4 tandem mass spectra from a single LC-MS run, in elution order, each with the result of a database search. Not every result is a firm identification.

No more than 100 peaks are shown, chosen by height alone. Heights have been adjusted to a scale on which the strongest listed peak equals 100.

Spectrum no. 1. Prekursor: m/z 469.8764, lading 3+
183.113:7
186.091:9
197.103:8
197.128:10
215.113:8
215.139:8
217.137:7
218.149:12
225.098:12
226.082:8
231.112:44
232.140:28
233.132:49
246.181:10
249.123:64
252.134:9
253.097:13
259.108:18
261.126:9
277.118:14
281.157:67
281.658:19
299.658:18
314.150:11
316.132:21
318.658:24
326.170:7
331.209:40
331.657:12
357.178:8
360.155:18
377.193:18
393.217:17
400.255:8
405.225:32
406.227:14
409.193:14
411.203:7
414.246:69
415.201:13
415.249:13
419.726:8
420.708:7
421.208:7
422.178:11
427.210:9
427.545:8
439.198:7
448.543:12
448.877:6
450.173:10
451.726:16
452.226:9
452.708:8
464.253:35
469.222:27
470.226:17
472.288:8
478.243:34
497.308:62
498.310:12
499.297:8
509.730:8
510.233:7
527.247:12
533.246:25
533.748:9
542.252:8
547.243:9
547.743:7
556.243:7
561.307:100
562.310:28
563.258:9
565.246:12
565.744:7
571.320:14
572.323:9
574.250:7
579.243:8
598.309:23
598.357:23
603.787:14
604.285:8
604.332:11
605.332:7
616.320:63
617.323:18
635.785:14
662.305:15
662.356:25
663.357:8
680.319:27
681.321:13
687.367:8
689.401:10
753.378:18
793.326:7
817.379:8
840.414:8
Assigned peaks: 232.14 = y2 | 331.21 = y3 | 680.32 = y5 | 817.38 = y6 | 409.19 = y6(2+) | 452.71 = y7(2+) | 509.73 = y8(2+) | 574.25 = y9(2+) | 261.13 = b2 | 215.11 = y2-NH3 | 565.25 = y9-H2O(2+) | 197.13 = b2-CH4SO | 326.17 = b3-CH4SO | 527.25 = b5-CH4SO | 233.13 = a2 | 448.54 = parent-CH4SO(3+) | 448.88 = parent-CH4SO(3+) isotope | 510.23 = y8(2+) isotope | 565.74 = y9-H2O(2+) isotope | 681.32 = y5 isotope
Proposed sequence: M[Oxidation]LENSHW[Dioxidation]MVGR
Est. probability: 85%
Next best: none close

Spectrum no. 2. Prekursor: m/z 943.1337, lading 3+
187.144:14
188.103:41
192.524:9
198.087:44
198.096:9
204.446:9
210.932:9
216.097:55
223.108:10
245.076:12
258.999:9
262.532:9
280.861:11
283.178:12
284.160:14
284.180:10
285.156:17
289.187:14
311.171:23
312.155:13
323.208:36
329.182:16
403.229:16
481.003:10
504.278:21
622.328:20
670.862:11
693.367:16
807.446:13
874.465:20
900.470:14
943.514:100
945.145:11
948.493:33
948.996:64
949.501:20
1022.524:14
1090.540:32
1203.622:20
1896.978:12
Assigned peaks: 289.19 = y3 | 403.23 = y4 | 504.28 = y5 | 874.47 = y8 | 1090.54 = y10 | 1203.62 = y11 | 900.47 = y18(2+) | 1896.98 = y19 | 949.00 = y19(2+) | 216.10 = b2 | 329.18 = b3 | 198.09 = b2-H2O | 311.17 = b3-H2O | 312.16 = b3-NH3 | 188.10 = a2 | 245.08 = int DE | 283.18 = int PKG | 285.16 = int ING | 323.21 = int PPK | 949.50 = y19(2+) isotope
Proposed sequence: NTINGLNGM[Oxidation]PPKGGN[Deamidated]AALTDEQLTNAAK
Est. probability: 45%
Next best: NTINGLN[Deamidated]GM[Oxidation]PPKGGNAALTDEQLTNAAK [25%]; NTIN[Deamidated]GLNGM[Oxidation]PPKGGNAALTDEQLTNAAK [15%]

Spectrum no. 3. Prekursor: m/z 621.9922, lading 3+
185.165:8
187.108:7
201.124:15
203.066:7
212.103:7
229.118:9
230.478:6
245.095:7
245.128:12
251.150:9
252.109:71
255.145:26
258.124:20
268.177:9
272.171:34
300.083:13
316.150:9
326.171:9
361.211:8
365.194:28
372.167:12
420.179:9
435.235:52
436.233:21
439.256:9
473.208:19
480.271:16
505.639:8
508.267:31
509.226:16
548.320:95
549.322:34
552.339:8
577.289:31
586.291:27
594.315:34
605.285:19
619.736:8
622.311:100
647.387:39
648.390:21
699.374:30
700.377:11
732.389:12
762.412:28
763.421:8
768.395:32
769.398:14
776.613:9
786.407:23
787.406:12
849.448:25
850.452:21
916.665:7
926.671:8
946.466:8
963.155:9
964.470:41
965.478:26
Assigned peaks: 272.17 = y2 | 435.24 = y3 | 548.32 = y4 | 647.39 = y5 | 762.41 = y6 | 849.45 = y7 | 964.47 = y8 | 245.10 = b2 | 473.21 = b4 | 586.29 = b5 | 699.37 = b6 | 786.41 = b7 | 255.15 = y2-NH3 | 946.47 = y8-H2O | 768.40 = b7-H2O | 201.12 = int LS | 203.07 = int DS | 229.12 = int VE | 316.15 = int SID | 326.17 = int PVE | 439.26 = int PVEI | 552.34 = int PVEIL | 549.32 = y4 isotope | 648.39 = y5 isotope | 700.38 = b6 isotope | 763.42 = y6 isotope | 769.40 = b7-H2O isotope | 787.41 = b7 isotope | 850.45 = y7 isotope | 965.48 = y8 isotope
Proposed sequence: M[Oxidation]PVEILSIDSDVLYPR with an M+1 precursor
Est. probability: 98%
Next best: none close

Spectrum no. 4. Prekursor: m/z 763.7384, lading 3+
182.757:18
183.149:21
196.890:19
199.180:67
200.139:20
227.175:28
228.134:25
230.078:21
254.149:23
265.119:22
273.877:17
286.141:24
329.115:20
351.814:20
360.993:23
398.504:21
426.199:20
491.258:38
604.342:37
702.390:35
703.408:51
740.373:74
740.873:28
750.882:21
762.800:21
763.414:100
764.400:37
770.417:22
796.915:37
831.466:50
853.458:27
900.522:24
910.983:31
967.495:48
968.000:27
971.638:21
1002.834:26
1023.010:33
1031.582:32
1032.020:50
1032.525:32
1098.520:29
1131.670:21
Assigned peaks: 491.26 = y4 | 604.34 = y5 | 703.41 = y6 | 831.47 = y7 | 1031.58 = y9 | 740.37 = y13(2+) | 796.92 = y14(2+) | 853.46 = y15(2+) | 967.50 = y17(2+) | 1032.02 = y18(2+) | 227.18 = b2 | 1023.01 = y18-H2O(2+) | 199.18 = a2 | 200.14 = int NL-CO | 228.13 = int NL | 740.87 = y13(2+) isotope | 968.00 = y17(2+) isotope | 1032.53 = y18(2+) isotope
Proposed sequence: LIENNLIPDDVSIQVLTQSR + a sodium ion in place of a proton (+21.982 Da) (site open)
Est. probability: 90%
Next best: none close

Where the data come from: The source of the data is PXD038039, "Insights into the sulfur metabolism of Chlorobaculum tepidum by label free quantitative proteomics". The analysed material came from Chlorobaculum tepidum TLS. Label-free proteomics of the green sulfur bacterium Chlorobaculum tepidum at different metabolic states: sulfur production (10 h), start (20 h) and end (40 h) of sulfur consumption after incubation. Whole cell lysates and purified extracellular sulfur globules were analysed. The proteins had been digested by trypsin. Method used for fragmentation: HCD.